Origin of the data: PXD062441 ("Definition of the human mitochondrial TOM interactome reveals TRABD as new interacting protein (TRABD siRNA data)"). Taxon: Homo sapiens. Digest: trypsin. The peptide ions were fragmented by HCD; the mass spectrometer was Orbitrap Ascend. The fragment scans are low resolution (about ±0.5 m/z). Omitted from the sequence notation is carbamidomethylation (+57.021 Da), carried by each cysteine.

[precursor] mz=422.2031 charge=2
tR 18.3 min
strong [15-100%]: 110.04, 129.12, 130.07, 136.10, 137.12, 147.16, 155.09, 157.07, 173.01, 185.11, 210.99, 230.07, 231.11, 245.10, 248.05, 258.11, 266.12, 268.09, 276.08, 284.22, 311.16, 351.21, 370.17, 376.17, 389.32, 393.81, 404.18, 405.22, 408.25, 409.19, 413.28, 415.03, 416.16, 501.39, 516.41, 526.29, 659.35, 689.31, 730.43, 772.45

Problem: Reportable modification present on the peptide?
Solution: Yes, it is modified: a heavy SILAC label on K7.

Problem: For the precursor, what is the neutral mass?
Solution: 842.392 Da, where the mass equals 2 times (m/z − 1.00728).

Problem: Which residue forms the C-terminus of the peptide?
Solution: The residue is lysine (K).

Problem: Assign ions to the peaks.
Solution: y1-18 137.12 | y1 155.09 | a2 157.07 | b2 185.11 | y2-18 266.12 | y2 284.22 | prec-18^2 413.28 | y4-18 526.29 | y5 659.35 | b6 689.31 | y6 772.45

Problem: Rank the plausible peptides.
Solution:
1) ALDEMEK(+8): 0.99

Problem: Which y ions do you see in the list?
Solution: y1, y2, y5 and y6.

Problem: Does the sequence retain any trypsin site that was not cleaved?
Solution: None were missed.